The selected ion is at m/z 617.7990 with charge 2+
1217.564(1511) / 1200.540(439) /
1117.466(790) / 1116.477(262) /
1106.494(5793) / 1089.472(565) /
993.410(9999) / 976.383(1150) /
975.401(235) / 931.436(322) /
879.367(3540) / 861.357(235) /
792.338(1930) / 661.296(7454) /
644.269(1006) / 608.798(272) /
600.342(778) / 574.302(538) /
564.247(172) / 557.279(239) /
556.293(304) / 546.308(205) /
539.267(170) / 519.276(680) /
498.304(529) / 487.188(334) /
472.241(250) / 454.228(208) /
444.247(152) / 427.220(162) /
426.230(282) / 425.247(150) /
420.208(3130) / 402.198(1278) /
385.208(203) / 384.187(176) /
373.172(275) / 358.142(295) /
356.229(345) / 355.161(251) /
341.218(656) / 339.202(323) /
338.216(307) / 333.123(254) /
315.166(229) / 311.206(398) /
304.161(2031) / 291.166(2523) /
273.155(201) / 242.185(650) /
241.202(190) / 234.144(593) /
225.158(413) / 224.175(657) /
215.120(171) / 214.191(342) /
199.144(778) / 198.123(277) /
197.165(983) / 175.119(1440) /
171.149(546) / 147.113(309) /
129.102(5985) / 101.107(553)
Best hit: KLNSMPMEER (confident, 99%)
Modifications: none
Molecular formula: C50H87N15O17S2
Calculated monoisotopic mass: 1233.5846 Da
Mass error: -0.9 ppm
Explained intensity: 63%
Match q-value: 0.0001
Order not shown by the fragments: M7-E8
Peak annotations: 175.119 (y1+); 304.161 (y2+); 564.247 (y4+); 661.296 (y5+); 792.338 (y6+); 879.367 (y7+); 993.410 (y8+); 1106.494 (y9+); 242.185 (b2+); 356.229 (b3+); 574.302 (b5+); 931.436 (b8+); 644.269 (y5-NH3+); 861.357 (y7-H2O+); 975.401 (y8-H2O+); 976.383 (y8-NH3+); 1089.472 (y9-NH3+); 224.175 (b2-H2O+); 225.158 (b2-NH3+); 338.216 (b3-H2O+); 339.202 (b3-NH3+); 425.247 (b4-H2O+); 426.230 (b4-NH3+); 556.293 (b5-H2O+); 557.279 (b5-NH3+); 101.107 (a1+); 214.191 (a2+); 546.308 (a5+); 608.798 (prec-H2O++); 315.166 (internal LNS); 333.123 (internal NSM); 358.142 (internal PME); 487.188 (internal PMEE)

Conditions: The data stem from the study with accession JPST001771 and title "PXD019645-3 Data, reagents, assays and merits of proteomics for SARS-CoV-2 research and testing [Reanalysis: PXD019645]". Conditions of this sample: material: cells. Peptides were generated by digestion with trypsin. Instrument for these spectra: Orbitrap Fusion Lumos.